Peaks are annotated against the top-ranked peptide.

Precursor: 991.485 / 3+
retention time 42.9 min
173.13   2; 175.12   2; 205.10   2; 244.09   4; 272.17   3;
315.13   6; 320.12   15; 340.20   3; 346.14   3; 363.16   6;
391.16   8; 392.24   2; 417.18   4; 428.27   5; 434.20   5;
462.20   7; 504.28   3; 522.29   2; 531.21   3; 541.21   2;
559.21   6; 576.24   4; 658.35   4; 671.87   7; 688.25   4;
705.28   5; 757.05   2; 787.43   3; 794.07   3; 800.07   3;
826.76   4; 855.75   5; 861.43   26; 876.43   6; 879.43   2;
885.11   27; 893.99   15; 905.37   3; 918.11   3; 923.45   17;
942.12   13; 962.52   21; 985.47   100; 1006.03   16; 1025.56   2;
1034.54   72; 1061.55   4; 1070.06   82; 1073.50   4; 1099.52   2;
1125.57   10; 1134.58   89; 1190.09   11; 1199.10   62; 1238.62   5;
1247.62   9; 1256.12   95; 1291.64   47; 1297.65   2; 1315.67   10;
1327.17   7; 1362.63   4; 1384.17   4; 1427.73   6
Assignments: 175.12 [y1 +R], 272.17 [y2 +P], 428.27 [y3 +R], 392.24 [y6 2+ +LLE], 671.87 [y11 2+], 893.99 [y15 2+], 962.52 [y16 2+ +H], 1006.03 [y17 2+ +S], 1034.54 [y18 2+ +G], 1070.06 [y19 2+ +A], 1134.58 [y20 2+ +E], 1199.10 [y21 2+ +E], 1256.12 [y22 2+ +N], 1291.64 [y23 2+ +A], 1327.17 [y24 2+ +A], 885.11 [y24 3+], 923.45 [y25 3+ +D], 205.10 [b2 +FG], 320.12 [b3 +D], 391.16 [b4 +A], 462.20 [b5 +A], 576.24 [b6 +N], 705.28 [b7 +E], 905.37 [b9 +EA], 1061.55 [y19-NH3 2+], 1125.57 [y20-H2O 2+], 1190.09 [y21-H2O 2+], 1247.62 [y22-NH3 2+], 559.21 [b6-NH3], 688.25 [b7-NH3], 363.16 [a4], 434.20 [a5], 985.47 [precursor-H2O 3+], 244.09 [internal NE], 315.13 [internal ANE]
Suggested sequence: FGDAANEEAGSHLTMVSTEEILLERPR
Probability: 99%
Also possible: -
Formula: C126H202N36O45S | Intensity explained: 85% | Bond coverage: 16 of 26 | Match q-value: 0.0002 | Precursor neutral mass: 2971.433 Da | Residues whose order the peaks leave open: F1-G2, L13-V16, S17-I21, L22-E24

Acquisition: Organism of origin: Arabidopsis thaliana. Experimental condition: material: cell suspension culture; extract: GSrhino affinity purification, on-bead digest. The proteins had been digested by trypsin. Run on Q Exactive.